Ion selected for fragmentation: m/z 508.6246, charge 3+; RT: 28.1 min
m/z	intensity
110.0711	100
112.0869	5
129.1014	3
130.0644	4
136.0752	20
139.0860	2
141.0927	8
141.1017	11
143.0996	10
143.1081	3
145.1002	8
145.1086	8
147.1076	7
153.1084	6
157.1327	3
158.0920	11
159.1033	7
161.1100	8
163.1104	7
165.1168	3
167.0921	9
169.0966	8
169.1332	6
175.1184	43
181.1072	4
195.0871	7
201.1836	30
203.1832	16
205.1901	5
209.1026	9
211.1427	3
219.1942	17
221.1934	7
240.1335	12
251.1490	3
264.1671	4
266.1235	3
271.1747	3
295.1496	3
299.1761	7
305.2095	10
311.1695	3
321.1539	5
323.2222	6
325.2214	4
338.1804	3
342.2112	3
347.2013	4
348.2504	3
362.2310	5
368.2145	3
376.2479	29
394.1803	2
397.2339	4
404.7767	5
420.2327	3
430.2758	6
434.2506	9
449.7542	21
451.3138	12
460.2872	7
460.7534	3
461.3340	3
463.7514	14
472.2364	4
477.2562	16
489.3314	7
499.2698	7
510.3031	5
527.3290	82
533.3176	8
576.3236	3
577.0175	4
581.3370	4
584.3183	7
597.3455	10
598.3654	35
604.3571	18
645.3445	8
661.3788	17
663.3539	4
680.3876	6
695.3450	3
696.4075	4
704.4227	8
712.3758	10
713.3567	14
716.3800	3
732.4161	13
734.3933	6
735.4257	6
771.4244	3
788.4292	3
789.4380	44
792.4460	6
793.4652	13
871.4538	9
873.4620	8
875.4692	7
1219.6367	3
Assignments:
m/z 175.1184: y1+
m/z 430.2758: y4+
m/z 527.3290: y5+
m/z 264.1671: y5++
m/z 598.3654: y6+
m/z 735.4257: y7+
m/z 368.2145: y7++
m/z 792.4460: y8+
m/z 460.7534: y10++
m/z 376.2479: b1+
m/z 489.3314: b2+
m/z 604.3571: b3+
m/z 661.3788: b4+
m/z 732.4161: b5+
m/z 789.4380: b6+
m/z 463.7514: b7++
m/z 499.2698: b8++
m/z 158.0920: y1-NH3+
m/z 271.1747: y2-NH3+
m/z 342.2112: y3-NH3+
m/z 510.3031: y5-NH3+
m/z 581.3370: y6-NH3+
m/z 771.4244: b6-H2O+
m/z 348.2504: a1+
m/z 461.3340: a2+
m/z 704.4227: a5+
m/z 141.1017: int AP-CO
m/z 167.0921: int GH-CO
m/z 169.0966: int AP
m/z 181.1072: int HA-CO
m/z 195.0871: int GH
m/z 209.1026: int HA
m/z 240.1335: int APA
m/z 266.1235: int AGH
m/z 311.1695: int APAA
m/z 110.0711: H immonium
m/z 112.0869: R-NH3 immonium
m/z 305.2095: whole tag
ID: [iTRAQ8plex]-ALDGAGHAPAALR (firm)
Formula: C59[13C]7H110N21[15N]O19
Error: -0.2 ppm
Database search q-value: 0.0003
Species: Triticum aestivum
Observed mass: 1522.852 Da
Order not fixed by the main ion series: A10-L12

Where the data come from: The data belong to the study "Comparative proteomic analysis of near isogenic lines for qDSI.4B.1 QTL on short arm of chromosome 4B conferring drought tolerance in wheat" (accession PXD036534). Source species: Triticum aestivum. Conditions of this sample: strain: near-isogenic line pair qDSI.4B.1-8; material: flag leaf; time: 7 days after anthesis; fraction: 8. Proteolysis: trypsin. MS instrument: Q Exactive HF.